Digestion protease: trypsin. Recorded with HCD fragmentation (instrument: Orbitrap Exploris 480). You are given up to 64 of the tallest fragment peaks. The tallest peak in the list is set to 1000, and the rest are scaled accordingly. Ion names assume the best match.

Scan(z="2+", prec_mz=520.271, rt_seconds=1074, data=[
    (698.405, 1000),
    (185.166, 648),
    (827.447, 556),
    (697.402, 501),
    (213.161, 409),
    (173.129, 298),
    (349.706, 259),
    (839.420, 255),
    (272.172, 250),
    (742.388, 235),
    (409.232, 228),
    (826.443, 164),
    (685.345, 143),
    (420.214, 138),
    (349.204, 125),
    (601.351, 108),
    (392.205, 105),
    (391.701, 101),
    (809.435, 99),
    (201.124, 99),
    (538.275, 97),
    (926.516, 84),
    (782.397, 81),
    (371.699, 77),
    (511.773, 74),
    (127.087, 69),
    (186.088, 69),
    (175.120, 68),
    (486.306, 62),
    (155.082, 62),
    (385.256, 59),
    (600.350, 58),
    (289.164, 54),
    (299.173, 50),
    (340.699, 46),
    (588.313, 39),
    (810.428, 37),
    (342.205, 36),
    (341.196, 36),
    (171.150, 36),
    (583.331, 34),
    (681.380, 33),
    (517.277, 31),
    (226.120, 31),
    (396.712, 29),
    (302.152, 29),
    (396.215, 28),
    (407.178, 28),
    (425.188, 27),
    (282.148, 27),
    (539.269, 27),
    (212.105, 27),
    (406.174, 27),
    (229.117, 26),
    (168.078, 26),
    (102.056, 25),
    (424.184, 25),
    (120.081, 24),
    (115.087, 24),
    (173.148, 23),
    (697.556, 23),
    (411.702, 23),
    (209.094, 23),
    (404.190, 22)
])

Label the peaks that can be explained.
175.120 → y1
409.232 → y3
538.275 → y4
685.345 → y5
782.397 → y6
391.701 → y6++
839.420 → y7
420.214 → y7++
201.124 → b2
392.205 → y3-NH3
411.702 → y7-NH3++
173.129 → a2
302.152 → int. GPF
102.056 → immonium E
120.081 → immonium F

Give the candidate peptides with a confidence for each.
SLGPFEPHR
Chance of being right: 0.98
Probable second peptide in the scan: LVEPNTIPR, 2+, precursor 519.80. Ions: b2 213.161, y2 272.172, b3 342.205, y3 385.256, y4 486.306, y5 600.350, y6 697.402, y7 826.443